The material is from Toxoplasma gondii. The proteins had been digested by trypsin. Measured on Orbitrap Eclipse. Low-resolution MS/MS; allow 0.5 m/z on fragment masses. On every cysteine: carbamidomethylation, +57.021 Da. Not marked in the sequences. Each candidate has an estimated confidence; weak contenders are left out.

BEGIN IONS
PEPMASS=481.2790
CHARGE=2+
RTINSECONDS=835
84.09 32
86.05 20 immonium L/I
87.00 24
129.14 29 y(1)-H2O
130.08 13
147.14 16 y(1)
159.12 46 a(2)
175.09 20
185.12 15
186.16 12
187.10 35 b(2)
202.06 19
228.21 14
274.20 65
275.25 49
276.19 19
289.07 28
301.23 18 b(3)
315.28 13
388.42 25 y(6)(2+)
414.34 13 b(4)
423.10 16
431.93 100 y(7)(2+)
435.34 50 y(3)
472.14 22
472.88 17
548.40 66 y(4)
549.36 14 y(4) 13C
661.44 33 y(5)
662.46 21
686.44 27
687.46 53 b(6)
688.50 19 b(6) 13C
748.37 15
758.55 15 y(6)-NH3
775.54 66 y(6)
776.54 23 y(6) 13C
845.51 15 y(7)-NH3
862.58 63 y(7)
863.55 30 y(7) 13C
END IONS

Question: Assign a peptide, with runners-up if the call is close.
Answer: VSNLICKK [99%]

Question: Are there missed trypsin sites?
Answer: The sequence shows 1: after K7.

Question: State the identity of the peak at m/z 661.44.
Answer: That's y(5) at m/z 661.44, in other words the last 5 residues (LICKK), charge 1+.

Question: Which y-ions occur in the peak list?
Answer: y1, y3, y4, y5, y6 and y7.

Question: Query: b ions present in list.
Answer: b2, b3, b4 and b6.